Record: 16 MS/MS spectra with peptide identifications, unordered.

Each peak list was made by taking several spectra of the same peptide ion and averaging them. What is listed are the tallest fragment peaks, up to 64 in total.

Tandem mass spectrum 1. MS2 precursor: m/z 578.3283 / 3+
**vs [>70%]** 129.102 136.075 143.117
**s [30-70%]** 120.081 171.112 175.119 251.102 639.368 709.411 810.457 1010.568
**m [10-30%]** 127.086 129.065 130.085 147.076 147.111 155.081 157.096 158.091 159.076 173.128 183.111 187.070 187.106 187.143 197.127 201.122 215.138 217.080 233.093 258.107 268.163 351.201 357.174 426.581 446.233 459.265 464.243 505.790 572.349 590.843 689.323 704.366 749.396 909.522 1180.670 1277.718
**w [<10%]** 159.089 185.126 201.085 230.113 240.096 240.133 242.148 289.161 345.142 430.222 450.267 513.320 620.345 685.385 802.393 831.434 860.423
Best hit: AVVGEPGITVTHLAVNR
Chance of being right: 99%
Order not fixed by the main ion series: A1-V2, V3-E5, G7-I8, A14-V15
Fragment annotation: 143.12 (a2+); 171.11 (b2+); 639.37 (y12++); 810.46 (y7+); 1010.57 (y9+); 175.12 (y1+); 709.41 (y6+); 909.52 (y8+); 572.35 (y5+); 459.27 (y4+); 268.16 (int PGI); 505.79 (y9++); 1180.67 (y11+); 590.84 (y11++); 1277.72 (y12+); 158.09 (y1-NH3+); 289.16 (y2+)

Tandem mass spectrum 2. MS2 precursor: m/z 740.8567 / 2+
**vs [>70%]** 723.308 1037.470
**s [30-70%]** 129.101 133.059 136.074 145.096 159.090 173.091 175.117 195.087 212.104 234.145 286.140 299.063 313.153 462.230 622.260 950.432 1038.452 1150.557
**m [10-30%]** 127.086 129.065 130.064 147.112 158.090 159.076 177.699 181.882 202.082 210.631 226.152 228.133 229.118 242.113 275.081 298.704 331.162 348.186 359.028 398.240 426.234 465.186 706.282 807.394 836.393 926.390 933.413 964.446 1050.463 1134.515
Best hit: ATGTLSNLTC[+57.0215]NNSK
Chance of being right: 99%
Order not fixed by the main ion series: A1-T2, G3-T4
Fragment annotation: 1037.47 (y9+); 723.31 (y6+); 622.26 (y5+); 173.09 (b2+); 313.15 (b4-H2O+); 950.43 (y8+); 462.23 (y4+); 212.10 (b3-H2O+); 234.15 (y2+); 129.10 (y1-H2O+); 145.10 (a2+); 1150.56 (y10+); 331.16 (b4+); 933.41 (y8-NH3+); 202.08 (int SN); 706.28 (y6-NH3+); 836.39 (y7+); 348.19 (y3+); 275.08 (int C[+57.0215]N); 426.23 (b5-H2O+); 159.08 (int TG); 147.11 (y1+); 228.13 (int NL)

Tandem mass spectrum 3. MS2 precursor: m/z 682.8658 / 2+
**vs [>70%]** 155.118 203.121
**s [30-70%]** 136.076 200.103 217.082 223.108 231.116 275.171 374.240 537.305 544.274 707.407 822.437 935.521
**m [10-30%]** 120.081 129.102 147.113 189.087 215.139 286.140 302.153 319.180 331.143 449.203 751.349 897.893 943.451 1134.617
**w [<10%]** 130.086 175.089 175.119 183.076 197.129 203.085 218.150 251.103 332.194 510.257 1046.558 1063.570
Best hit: VMAQIDGLYVGAK
Chance of being right: 99%
Order not fixed by the main ion series: V1-M2, G7-L8
Fragment annotation: 203.12 (a2+); 231.12 (b2+); 822.44 (y8+); 935.52 (y9+); 275.17 (y3+); 537.31 (y5+); 707.41 (y7+); 374.24 (y4+); 200.10 (int AQ); 136.08 (immonium Y); 1134.62 (y11+); 147.11 (y1+); 286.14 (int IDG); 331.14 (int MAQ); 449.20 (int DGLY); 129.10 (y1-H2O+); 302.15 (b3+); 130.09 (y1-NH3+); 218.15 (y2+); 1046.56 (y10-NH3+); 175.09 (int MA-CO); 1063.57 (y10+); 203.09 (int MA)

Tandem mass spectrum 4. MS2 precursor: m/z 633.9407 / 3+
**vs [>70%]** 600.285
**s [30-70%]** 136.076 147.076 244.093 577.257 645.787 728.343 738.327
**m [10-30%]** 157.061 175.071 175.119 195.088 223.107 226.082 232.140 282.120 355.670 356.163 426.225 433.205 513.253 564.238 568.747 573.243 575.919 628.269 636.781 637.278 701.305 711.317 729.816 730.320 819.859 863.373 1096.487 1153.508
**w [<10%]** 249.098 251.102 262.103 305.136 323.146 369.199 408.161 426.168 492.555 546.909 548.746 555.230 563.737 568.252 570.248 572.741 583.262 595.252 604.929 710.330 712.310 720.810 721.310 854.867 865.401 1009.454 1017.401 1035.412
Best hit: SSSYGQHGSGSHQSSGHGR
Chance of being right: 99%
Order not fixed by the main ion series: G5-Q6, G10-S11
Fragment annotation: 600.29 (y6+); 645.79 (y13++); 728.34 (y7+); 136.08 (immonium Y); 577.26 (y12++); 738.33 (y15++); 244.09 (b3-H2O+); 147.08 (a2+); 513.25 (y5+); 1153.51 (y12+); 223.11 (int SY-CO); 175.07 (b2+); 195.09 (int HG); 175.12 (y1+); 157.06 (b2-H2O+); 711.32 (y7-NH3+); 819.86 (y16++); 232.14 (y2+); 356.16 (y7-NH3++); 433.21 (y8++); 628.27 (prec-NH3+++); 637.28 (y13-NH3++); 575.92 (y17+++); 426.23 (y4+); 730.32 (y15-NH3++ isotope); 729.82 (y15-NH3++); 701.31 (y14-NH3++); 568.75 (y12-NH3++); 636.78 (y13-H2O++); 282.12 (int HGS); 1096.49 (y11+); 355.67 (y7-H2O++); 546.91 (y16+++); 865.40 (y8+); 262.10 (b3+); 710.33 (y7-H2O+); 1017.40 (b11-H2O+); 1009.45 (y10+); 568.25 (y12-H2O++); 583.26 (y6-NH3+); 251.10 (int SY); 712.31 (y7-NH3+ isotope); 548.75 (y11++); 604.93 (y18+++); 1035.41 (b11+); 323.15 (int GQH); 369.20 (y3+)

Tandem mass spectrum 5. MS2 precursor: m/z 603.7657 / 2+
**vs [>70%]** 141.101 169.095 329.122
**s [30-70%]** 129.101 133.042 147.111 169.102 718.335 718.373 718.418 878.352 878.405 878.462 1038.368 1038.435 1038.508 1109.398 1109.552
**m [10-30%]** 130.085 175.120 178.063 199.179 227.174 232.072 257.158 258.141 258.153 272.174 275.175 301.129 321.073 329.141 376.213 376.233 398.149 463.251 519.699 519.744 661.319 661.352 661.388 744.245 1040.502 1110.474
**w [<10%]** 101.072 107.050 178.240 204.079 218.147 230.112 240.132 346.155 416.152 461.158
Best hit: PAC[+57.0215]C[+57.0215]GPTSTQK
Chance of being right: 99%
Order not fixed by the main ion series: P1-A2, P6-T7
Fragment annotation: 141.10 (a2+); 169.10 (b2+); 329.12 (b3+); 1038.44 (y9+); 718.37 (y7+); 878.41 (y8+); 133.04 (immonium C(cam)); 147.11 (y1+); 129.10 (y1-H2O+); 661.35 (y6+); 258.14 (y2-NH3+); 376.21 (y3+); 130.09 (y1-NH3+); 301.13 (a3+); 275.18 (y2+); 463.25 (y4+); 232.07 (int AC[+57.0215]); 321.07 (int C[+57.0215]C[+57.0215]); 257.16 (y2-H2O+); 101.07 (immonium Q); 204.08 (int AC[+57.0215]-CO); 230.11 (int TQ)

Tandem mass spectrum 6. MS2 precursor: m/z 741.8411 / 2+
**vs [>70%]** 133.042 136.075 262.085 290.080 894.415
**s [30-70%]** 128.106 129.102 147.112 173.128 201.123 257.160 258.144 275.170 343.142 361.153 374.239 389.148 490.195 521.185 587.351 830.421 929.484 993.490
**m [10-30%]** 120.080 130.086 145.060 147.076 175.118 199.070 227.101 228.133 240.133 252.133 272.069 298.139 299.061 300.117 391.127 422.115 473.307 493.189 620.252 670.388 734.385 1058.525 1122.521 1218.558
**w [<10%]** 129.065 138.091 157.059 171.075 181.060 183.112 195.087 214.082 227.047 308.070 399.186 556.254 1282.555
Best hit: VTC[+57.0215]EVC[+57.0215]M[+15.9949]NVVQK
Chance of being right: 99%
Order not fixed by the main ion series: V1-T2
Fragment annotation: 894.42 (y7+); 290.08 (int C[+57.0215]E); 262.09 (int TC[+57.0215]); 133.04 (immonium C(cam)); 374.24 (y3+); 258.14 (y2-NH3+); 173.13 (a2+); 147.11 (y1+); 993.49 (y8+); 830.42 (y7-CH4SO+); 275.17 (y2+); 201.12 (b2+); 361.15 (b3+); 521.19 (int VC[+57.0215]M[+15.9949]N); 389.15 (int C[+57.0215]EV); 129.10 (y1-H2O+); 257.16 (y2-H2O+); 343.14 (b3-H2O+); 490.20 (b4+); 587.35 (y5+); 929.48 (y8-CH4SO+); 130.09 (y1-NH3+); 1058.53 (y9-CH4SO+); 1122.52 (y9+); 391.13 (int TC[+57.0215]E); 228.13 (int VQ); 1218.56 (y10-CH4SO+); 734.39 (y6+); 422.12 (int C[+57.0215]M[+15.9949]N); 272.07 (int C[+57.0215]E-H2O); 670.39 (y6-CH4SO+); 473.31 (y4+); 308.07 (int C[+57.0215]M[+15.9949]); 1282.56 (y10+); 183.11 (b2-H2O+)

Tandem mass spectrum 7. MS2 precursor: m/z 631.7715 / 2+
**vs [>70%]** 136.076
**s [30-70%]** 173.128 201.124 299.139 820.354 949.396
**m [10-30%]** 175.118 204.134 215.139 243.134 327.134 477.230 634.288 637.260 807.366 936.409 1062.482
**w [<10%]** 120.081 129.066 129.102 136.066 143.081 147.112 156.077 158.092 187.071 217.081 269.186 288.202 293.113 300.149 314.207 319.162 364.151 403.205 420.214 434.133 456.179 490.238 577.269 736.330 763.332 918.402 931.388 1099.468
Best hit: YYEAVC[+57.0215]GTDGK
Chance of being right: 99%
Order not fixed by the main ion series: G7-T8
Fragment annotation: 136.08 (immonium Y); 299.14 (a2+); 637.26 (y6+); 936.41 (y9+); 807.37 (y8+); 327.13 (b2+); 477.23 (y5+); 204.13 (y2+); 319.16 (y3+); 736.33 (y7+); 129.10 (y1-H2O+); 293.11 (int YE); 918.40 (y9-H2O+); 364.15 (int YEA); 1099.47 (y10+); 434.13 (int C[+57.0215]GTD); 456.18 (b3+); 147.11 (y1+); 217.08 (int TD)

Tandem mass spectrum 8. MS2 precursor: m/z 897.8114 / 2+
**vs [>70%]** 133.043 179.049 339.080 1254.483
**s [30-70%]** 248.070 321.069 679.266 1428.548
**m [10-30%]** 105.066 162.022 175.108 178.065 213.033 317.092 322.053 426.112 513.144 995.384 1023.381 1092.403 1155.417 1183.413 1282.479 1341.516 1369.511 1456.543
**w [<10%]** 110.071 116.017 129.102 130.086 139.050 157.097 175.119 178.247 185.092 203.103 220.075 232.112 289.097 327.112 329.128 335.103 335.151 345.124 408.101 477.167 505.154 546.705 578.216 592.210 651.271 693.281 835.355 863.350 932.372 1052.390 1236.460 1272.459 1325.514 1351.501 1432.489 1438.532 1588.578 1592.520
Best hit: TTC[+57.0215]C[+57.0215]RPSC[+57.0215]C[+57.0215]VSSC[+57.0215]C[+57.0215]
Chance of being right: 99%
Order not fixed by the main ion series: P6-S7
Fragment annotation: 339.08 (y2+); 1254.48 (a10+); 179.05 (y1+); 133.04 (immonium C(cam)); 321.07 (y2-H2O+); 248.07 (int SC[+57.0215]); 679.27 (b5+); 1428.55 (a12+); 1282.48 (b10+); 1341.52 (a11+); 1369.51 (b11+); 1183.41 (b9+); 317.09 (int SSC[+57.0215]-H2O); 1155.42 (a9+); 426.11 (y3+); 1456.54 (b12+); 513.14 (y4+); 1023.38 (b8+); 995.38 (a8+); 175.11 (a2+); 592.21 (b9++); 203.10 (b2+); 345.12 (b3-H2O+); 863.35 (b7+); 1438.53 (b12-H2O+); 1592.52 (y12+); 1432.49 (y11+); 335.10 (int SSC[+57.0215]); 651.27 (a5+); 477.17 (int C[+57.0215]C[+57.0215]R); 220.08 (int SC[+57.0215]-CO); 1272.46 (y10+); 578.22 (int TC[+57.0215]C[+57.0215]R); 505.15 (b4-H2O+); 1351.50 (b11-H2O+); 185.09 (b2-H2O+); 835.36 (a7+); 408.10 (y3-H2O+)

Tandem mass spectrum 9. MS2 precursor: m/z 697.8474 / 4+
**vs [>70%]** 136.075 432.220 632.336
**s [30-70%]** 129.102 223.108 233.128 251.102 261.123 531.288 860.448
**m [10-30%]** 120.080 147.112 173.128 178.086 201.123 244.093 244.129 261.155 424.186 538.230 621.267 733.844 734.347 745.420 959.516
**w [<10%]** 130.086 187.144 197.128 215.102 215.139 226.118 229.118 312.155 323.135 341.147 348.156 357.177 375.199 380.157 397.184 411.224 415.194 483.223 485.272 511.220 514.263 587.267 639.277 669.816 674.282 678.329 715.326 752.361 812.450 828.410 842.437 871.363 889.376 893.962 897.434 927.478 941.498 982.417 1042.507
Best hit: YSPYYNTIDDLKDQIVDLTVGNNK
Chance of being right: 99%
Order not fixed by the main ion series: Y1-S2, N6-T7, D9-I15
Fragment annotation: 432.22 (y4+); 136.08 (immonium Y); 632.34 (y6+); 531.29 (y5+); 223.11 (a2+); 860.45 (y8+); 129.10 (y1-H2O+); 233.13 (int PY-CO); 261.12 (int PY); 251.10 (b2+); 201.12 (int TV); 261.16 (y2+); 745.42 (y7+); 173.13 (int TV-CO); 959.52 (y9+); 424.19 (int PYY); 538.23 (int PYYN); 147.11 (y1+); 244.09 (int DQ); 244.13 (y2-NH3+); 375.20 (y3+); 485.27 (int LKDQ); 639.28 (int PYYNT); 229.12 (int ID); 893.96 (y16++); 215.14 (int TI); 187.14 (int TI-CO); 511.22 (b4+); 415.19 (y4-NH3+); 357.18 (int DQI); 483.22 (a4+); 348.16 (b3+); 842.44 (y8-H2O+); 215.10 (int VD); 941.50 (y9-H2O+); 871.36 (b7-H2O+); 889.38 (b7+); 674.28 (b5+); 197.13 (int TI-H2O); 130.09 (y1-NH3+); 514.26 (y5-NH3+); 752.36 (int PYYNTI)

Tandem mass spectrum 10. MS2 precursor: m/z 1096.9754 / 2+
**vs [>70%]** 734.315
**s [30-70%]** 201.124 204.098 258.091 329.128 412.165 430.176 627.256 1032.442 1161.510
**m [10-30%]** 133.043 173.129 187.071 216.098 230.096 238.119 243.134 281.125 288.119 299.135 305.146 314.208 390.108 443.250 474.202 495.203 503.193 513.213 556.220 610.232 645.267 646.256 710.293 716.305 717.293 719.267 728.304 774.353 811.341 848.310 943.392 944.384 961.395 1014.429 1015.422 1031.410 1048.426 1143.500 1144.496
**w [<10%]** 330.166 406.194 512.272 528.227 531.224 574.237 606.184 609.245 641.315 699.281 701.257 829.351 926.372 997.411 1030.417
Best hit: SLLESEDC[+57.0215]NLPSNPC[+57.0215]ATTNA
Chance of being right: 99%
Order not fixed by the main ion series: S1-L2, S5-D7, C8-N9, P11-N13, P14-A16, N19-A20
Fragment annotation: 734.32 (y7+); 1032.44 (y10+); 1161.51 (b10+); 329.13 (int PC[+57.0215]A); 627.26 (int PSNPC[+57.0215]A); 201.12 (b2+); 258.09 (int PC[+57.0215]); 204.10 (y2+); 430.18 (int PC[+57.0215]AT); 314.21 (b3+); 299.14 (int PSN); 173.13 (a2+); 1015.42 (y10-NH3+); 243.13 (int LE); 216.10 (int TN); 443.25 (b4+); 305.15 (y3+); 556.22 (int PSNPC[+57.0215]); 1144.50 (b10-H2O+ isotope); 717.29 (y7-NH3+); 645.27 (int PC[+57.0215]ATTN); 503.19 (int DC[+57.0215]NL); 716.31 (y7-H2O+); 187.07 (y2-NH3+); 1143.50 (b10-H2O+); 1048.43 (b9+); 288.12 (y3-NH3+); 230.10 (int PC[+57.0215]-CO); 1014.43 (y10-H2O+); 281.13 (int PSN-H2O); 774.35 (b7+); 1031.41 (b9-H2O+ isotope); 390.11 (int DC[+57.0215]N); 133.04 (immonium C(cam)); 330.17 (int LES); 531.22 (int PC[+57.0215]ATT); 406.19 (y4+); 1030.42 (b9-H2O+); 512.27 (b5-H2O+); 641.32 (b6-H2O+)

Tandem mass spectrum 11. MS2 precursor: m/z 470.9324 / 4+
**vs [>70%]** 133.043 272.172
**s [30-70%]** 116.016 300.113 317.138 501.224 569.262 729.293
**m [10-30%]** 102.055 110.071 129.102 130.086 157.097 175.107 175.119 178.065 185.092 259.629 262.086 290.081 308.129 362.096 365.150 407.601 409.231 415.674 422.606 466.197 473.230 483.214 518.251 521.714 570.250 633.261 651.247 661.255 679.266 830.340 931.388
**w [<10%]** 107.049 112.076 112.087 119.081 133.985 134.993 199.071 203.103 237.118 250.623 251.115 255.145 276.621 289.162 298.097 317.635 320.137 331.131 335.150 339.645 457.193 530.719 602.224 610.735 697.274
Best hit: C[+57.0215]RPSC[+57.0215]C[+57.0215]ETTC[+57.0215]C[+57.0215]HPR
Chance of being right: 99%
Order not fixed by the main ion series: C1-R2, P3-S4
Fragment annotation: 272.17 (y2+); 133.04 (a1+); 317.14 (b2+); 501.22 (b4+); 729.29 (y5+); 300.11 (b2-NH3+); 569.26 (y4+); 175.12 (y1+); 661.26 (b5+); 409.23 (y3+); 830.34 (y6+); 466.20 (y7++); 415.67 (y6++); 365.15 (y5++); 521.71 (y8-H2O++); 483.21 (b4-H2O+); 931.39 (y7+); 262.09 (int TC[+57.0215]); 633.26 (a5+); 290.08 (int C[+57.0215]E); 473.23 (a4+); 110.07 (immonium H); 185.09 (int PS); 157.10 (int PS-CO); 175.11 (int TT-CO); 102.06 (immonium E); 203.10 (int TT); 610.74 (y9++); 112.09 (immonium R-NH3); 276.62 (y4-NH3++); 298.10 (int C[+57.0215]H); 457.19 (y7-H2O++); 255.15 (y2-NH3+); 530.72 (y8++); 251.12 (b4++); 331.13 (b5++); 602.22 (y9-NH3++)

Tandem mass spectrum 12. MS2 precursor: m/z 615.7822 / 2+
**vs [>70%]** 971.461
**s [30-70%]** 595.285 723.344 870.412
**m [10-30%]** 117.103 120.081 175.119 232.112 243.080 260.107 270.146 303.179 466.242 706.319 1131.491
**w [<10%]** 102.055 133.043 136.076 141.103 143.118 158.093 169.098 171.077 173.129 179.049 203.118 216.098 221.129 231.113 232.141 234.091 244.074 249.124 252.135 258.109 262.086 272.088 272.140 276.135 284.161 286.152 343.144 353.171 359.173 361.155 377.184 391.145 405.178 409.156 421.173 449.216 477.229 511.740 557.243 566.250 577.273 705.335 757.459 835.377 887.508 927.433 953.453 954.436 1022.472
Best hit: VC[+57.0215]TFQEYAGR
Chance of being right: 99%
Order not fixed by the main ion series: none
Fragment annotation: 971.46 (y8+); 870.41 (y7+); 723.34 (y6+); 595.29 (y5+); 260.11 (b2+); 466.24 (y4+); 232.11 (a2+); 303.18 (y3+); 706.32 (y6-NH3+); 175.12 (y1+); 120.08 (immonium F); 1131.49 (y9+); 232.14 (y2+); 477.23 (y8-H2O++); 262.09 (int C[+57.0215]T); 133.04 (immonium C(cam)); 343.14 (b3-H2O+); 361.16 (b3+); 234.09 (int C[+57.0215]T-CO); 136.08 (immonium Y); 221.13 (int TF-CO); 954.44 (y8-NH3+); 705.34 (y6-H2O+); 391.15 (int C[+57.0215]TF-H2O); 557.24 (y9-H2O++); 258.11 (int QE); 276.14 (int FQ); 566.25 (y9++); 244.07 (int C[+57.0215]T-H2O); 158.09 (y1-NH3+); 577.27 (y5-H2O+); 231.11 (int TF-H2O); 359.17 (int TFQ-H2O); 286.15 (y3-NH3+); 953.45 (y8-H2O+); 377.18 (int TFQ); 405.18 (int FQE); 249.12 (int TF); 353.17 (y6-H2O++); 409.16 (int C[+57.0215]TF); 449.22 (y4-NH3+); 102.06 (immonium E); 421.17 (int QEY)

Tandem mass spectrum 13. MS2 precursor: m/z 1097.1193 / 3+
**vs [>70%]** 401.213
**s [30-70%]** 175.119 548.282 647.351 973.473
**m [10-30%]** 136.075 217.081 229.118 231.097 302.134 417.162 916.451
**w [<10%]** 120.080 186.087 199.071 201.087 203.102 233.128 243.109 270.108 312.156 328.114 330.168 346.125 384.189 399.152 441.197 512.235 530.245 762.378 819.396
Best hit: DTEAPYC[+57.0215]GPSSYNQGQESGAGC[+57.0215]GPGDVFPER
Chance of being right: 90%
Order not fixed by the main ion series: D1-T2, P5-C22, P29-E30
Fragment annotation: 401.21 (y3+); 548.28 (y4+); 175.12 (y1+); 973.47 (y9+); 647.35 (y5+); 916.45 (y8+); 231.10 (int TE); 136.08 (immonium Y); 217.08 (b2+); 302.13 (int TEA); 417.16 (b4+); 328.11 (b3-H2O+); 399.15 (b4-H2O+); 346.13 (b3+); 201.09 (int EA); 762.38 (y6+); 199.07 (b2-H2O+); 203.10 (int TE-CO); 243.11 (int NQ); 384.19 (y3-NH3+); 819.40 (y7+); 186.09 (int QG); 120.08 (immonium F); 270.11 (int PGD)

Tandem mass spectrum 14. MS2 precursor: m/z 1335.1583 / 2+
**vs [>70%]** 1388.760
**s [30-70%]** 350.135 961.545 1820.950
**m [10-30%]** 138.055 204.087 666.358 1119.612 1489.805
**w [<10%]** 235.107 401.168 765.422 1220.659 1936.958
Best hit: SFDVDGLDPSFTPATGTPVVGGLTYR
Chance of being right: 90%
Order not fixed by the main ion series: S1-F2, V4-D8, P9-F11, P13-A14, G16-T17, P18-V19, G21-R26
Fragment annotation: 1388.76 (y14+); 1820.95 (y18+); 350.14 (b3+); 961.55 (y9+); 1489.81 (y15+); 666.36 (y6+); 1119.61 (y11+); 1220.66 (y12+); 765.42 (y7+); 401.17 (int DGLD); 235.11 (b2+)

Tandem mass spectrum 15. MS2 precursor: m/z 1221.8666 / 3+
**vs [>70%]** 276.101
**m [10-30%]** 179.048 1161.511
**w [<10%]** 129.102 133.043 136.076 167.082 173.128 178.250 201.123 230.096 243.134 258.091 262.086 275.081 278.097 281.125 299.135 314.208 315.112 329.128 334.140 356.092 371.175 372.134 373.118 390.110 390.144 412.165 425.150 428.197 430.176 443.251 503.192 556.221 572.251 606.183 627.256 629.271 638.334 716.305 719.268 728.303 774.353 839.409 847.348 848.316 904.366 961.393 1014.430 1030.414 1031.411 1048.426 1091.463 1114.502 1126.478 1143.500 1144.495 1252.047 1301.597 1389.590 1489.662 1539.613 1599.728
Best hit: SLLESEDC[+57.0215]NLPSNPC[+57.0215]ATTNAC[+57.0215]SKPIGPC[+57.0215]LSNPC[+57.0215]
Chance of being right: 90%
Order not fixed by the main ion series: S1-L2, S5-D7, C8-N9, P11-A20, C21-K23, P24-I25, P27-S30
Fragment annotation: 276.10 (y2+); 179.05 (y1+); 1161.51 (b10+); 1114.50 (y10+); 390.14 (y3+); 201.12 (b2+); 258.09 (y2-H2O+); 904.37 (y8+); 133.04 (immonium C(cam)); 315.11 (int GPC[+57.0215]); 1144.50 (b10-H2O+ isotope); 1143.50 (b10-H2O+); 173.13 (a2+); 299.14 (int PSN); 314.21 (b3+); 1048.43 (b9+); 329.13 (int PC[+57.0215]A); 243.13 (int LE); 627.26 (int PSNPC[+57.0215]A); 443.25 (b4+); 281.13 (int PSN-H2O); 847.35 (y7+); 774.35 (b7+); 572.25 (y5-H2O+); 503.19 (int DC[+57.0215]NL); 428.20 (int IGPC[+57.0215]); 1031.41 (b9-H2O+ isotope); 430.18 (int PC[+57.0215]AT); 1030.41 (b9-H2O+); 275.08 (int C[+57.0215]N); 638.33 (int PIGPC[+57.0215]L); 372.13 (y3-H2O+); 390.11 (int DC[+57.0215]N); 1252.05 (y23++); 1489.66 (y13+); 373.12 (y3-NH3+); 556.22 (int PSNPC[+57.0215]); 371.18 (int PC[+57.0215]L)

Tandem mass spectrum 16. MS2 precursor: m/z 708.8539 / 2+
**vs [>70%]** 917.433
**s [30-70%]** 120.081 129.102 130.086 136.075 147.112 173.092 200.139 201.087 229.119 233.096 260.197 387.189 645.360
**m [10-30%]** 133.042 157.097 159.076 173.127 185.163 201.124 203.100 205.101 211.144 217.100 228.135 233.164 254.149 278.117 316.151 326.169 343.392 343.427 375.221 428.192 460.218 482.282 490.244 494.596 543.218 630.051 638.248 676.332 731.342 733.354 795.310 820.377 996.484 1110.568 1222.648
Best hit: ASIDIPSGWDVEK
Chance of being right: 99%
Order not fixed by the main ion series: A1-S2, I3-D4, V11-E12
Fragment annotation: 917.43 (y8+); 387.19 (b4+); 147.11 (y1+); 129.10 (y1-H2O+); 130.09 (y1-NH3+); 375.22 (y3+); 543.22 (int PSGWD); 733.35 (y6+); 159.08 (b2+); 820.38 (y7+); 316.15 (int SID); 326.17 (int DIP); 676.33 (y5+); 254.15 (b3-H2O+); 428.19 (int PSGW); 490.24 (y4+)

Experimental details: The biological material was derived from Homo sapiens. Fragmentation mode: HCD.